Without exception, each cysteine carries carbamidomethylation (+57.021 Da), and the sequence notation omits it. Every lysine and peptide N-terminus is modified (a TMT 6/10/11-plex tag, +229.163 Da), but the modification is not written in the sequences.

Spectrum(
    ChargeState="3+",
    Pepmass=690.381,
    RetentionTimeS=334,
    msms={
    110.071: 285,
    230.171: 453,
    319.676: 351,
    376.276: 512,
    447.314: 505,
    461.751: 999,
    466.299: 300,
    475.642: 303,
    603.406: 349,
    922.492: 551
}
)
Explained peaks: 461.751 b7 2+; 922.492 b7; 376.276 y1; 447.314 y2; 230.171 tag ion; 319.676 b4 2+; 603.406 y4; 466.299 b2; 110.071 H immonium
Proposed peptide: HVGDLGNVTADASGVAK - 90%
Mods: only the fixed ones | Bond coverage: 6 of 16 | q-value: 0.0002 | Protein: Superoxide dismutase [Cu-Zn] (sod1, O73872) | Protein positions: 81-97 | Observed mass: 2068.121 Da

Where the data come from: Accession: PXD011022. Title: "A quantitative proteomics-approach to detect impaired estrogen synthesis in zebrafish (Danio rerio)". Derived from Danio rerio. Conditions of this sample: material: liver; time: 21 days exposure. Digestion enzyme: trypsin. MS used: Q Exactive.